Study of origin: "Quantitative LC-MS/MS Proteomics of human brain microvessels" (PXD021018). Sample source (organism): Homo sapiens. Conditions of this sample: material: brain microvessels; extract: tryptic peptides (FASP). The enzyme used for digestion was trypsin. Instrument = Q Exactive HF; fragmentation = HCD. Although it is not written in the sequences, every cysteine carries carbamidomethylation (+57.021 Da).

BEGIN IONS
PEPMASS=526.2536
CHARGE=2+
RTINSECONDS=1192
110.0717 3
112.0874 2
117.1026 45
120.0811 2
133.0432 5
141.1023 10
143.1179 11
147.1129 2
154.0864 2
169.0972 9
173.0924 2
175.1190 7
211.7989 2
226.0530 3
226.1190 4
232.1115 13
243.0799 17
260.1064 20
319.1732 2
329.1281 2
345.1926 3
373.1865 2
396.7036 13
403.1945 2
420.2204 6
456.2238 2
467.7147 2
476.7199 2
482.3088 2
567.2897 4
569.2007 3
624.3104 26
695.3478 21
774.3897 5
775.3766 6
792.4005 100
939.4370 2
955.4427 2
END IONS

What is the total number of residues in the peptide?
Residue count: 10.

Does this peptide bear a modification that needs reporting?
None.

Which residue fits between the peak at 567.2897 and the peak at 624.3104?
The spacing comes out at 57.0207. That corresponds to glycine (G), residue mass 57.0215.

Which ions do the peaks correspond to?
175.1190: y1 +R; 319.1732: y3 +GS; 420.2204: y4 +T; 567.2897: y5 +F; 624.3104: y6 +G; 695.3478: y7 +A; 792.4005: y8 +P; 396.7036: y8++; 476.7199: y9++ +C; 260.1064: b2 +VC; 403.1945: y4-NH3; 774.3897: y8-H2O; 775.3766: y8-NH3; 467.7147: y9-H2O++; 232.1115: a2; 141.1023: int(PA-CO); 169.0972: int(PA); 226.1190: int(PAG); 329.1281: int(CPA); 373.1865: int(PAGF); 112.0874: R-NH3 immonium; 120.0811: F immonium; 133.0432: C(cam) immonium

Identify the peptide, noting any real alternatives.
{"VCPAGFTGSR": 0.99}

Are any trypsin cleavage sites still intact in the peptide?
Missed sites: 0.

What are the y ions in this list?
y1, y3, y4, y5, y6, y7, y8 and y9.

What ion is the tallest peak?
Peak m/z 792.4005 -> y8: the last 8 residues (PAGFTGSR), charge 1+.